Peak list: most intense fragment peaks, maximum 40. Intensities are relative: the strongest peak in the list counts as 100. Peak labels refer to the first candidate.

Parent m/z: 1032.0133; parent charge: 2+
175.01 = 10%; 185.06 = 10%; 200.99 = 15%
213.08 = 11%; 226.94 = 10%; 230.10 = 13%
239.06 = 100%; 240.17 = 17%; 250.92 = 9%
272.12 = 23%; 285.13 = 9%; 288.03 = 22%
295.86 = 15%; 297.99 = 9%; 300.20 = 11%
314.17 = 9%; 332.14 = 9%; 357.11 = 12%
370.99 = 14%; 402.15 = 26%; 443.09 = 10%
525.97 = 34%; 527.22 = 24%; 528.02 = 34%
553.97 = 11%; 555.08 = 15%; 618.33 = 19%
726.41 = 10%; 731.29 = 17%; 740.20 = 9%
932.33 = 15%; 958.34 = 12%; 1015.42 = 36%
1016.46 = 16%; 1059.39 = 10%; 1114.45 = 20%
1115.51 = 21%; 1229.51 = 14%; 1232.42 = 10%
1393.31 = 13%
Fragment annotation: y9 at 1015.42 | y3 at 402.15 | b3 at 272.12 | y2 at 288.03 | y10 at 1114.45 | y5 at 618.33 | y6 at 731.29 | y9 isotope at 1016.46 | b9-NH3 at 932.33 | b4 at 370.99 | y11 at 1229.51 | y8 at 958.34 | y1 at 175.01
Candidate: AAEVADNYDVGQVLTDNIR 0.99
Bond coverage: 11 of 18; From protein: Putative baseplate component (ORF73, F1D195)

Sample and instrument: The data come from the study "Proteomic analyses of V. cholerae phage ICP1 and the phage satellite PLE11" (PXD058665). Organisms in this study: Vibrio cholerae O1 biovar El Tor str. N16961 and Vibrio phage ICP1_2006_E. Virions purified by micellar extraction, centrifugation and gel filtration; pooled fractions run on SDS-PAGE, lanes cut and trypsin digested in gel; nanoLC C18 140-min gradient, Orbitrap Fusion Lumos data-dependent top-20 MS/MS; PEAKS search. Conditions of this sample: strain: ICP1_2006_Dha_E deltaCRISPR deltacas2-3; material: purified ICP1 virions; genotype: PLE-negative host; treatment: infection with ICP1_2006_Dha_E deltaCRISPR deltacas2-3 at MOI 2.5. Digest: trypsin. Setup: Orbitrap Fusion Lumos, HCD. Fragments were measured at unit resolution, so match them within 0.5 m/z.